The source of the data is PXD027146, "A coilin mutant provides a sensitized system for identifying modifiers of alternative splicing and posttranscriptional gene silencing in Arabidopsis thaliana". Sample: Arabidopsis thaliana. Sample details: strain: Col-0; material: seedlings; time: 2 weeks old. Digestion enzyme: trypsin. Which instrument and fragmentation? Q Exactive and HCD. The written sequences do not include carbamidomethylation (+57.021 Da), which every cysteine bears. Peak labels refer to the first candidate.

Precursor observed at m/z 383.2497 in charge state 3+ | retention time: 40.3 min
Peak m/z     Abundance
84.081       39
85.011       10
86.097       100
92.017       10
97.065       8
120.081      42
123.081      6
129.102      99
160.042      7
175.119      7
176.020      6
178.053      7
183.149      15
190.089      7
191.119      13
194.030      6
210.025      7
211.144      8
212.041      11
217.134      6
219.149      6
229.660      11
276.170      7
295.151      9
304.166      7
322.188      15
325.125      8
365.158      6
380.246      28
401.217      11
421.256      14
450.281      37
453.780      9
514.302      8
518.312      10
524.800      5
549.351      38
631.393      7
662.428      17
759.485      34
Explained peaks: 86.097 imm(L/I), 129.102 y1-18, 120.081 imm(F), 84.081 imm(K-17), 549.351 y4, 450.281 y3, 759.485 y6, 380.246 y6^2, 662.428 y5, 183.149 PL-28 internal, 453.780 y7^2, 211.144 PL internal, 276.170 KF internal, 217.134 y3-17^2
Best hit: IKFPLVFRK, 0.99
PTMs: none
Theoretical neutral mass: 1146.7277 Da
Precursor error: -0.4 ppm
Matched intensity: 68%
Bond coverage: 5 of 8
Order taken from the database: I1-K2, F7-K9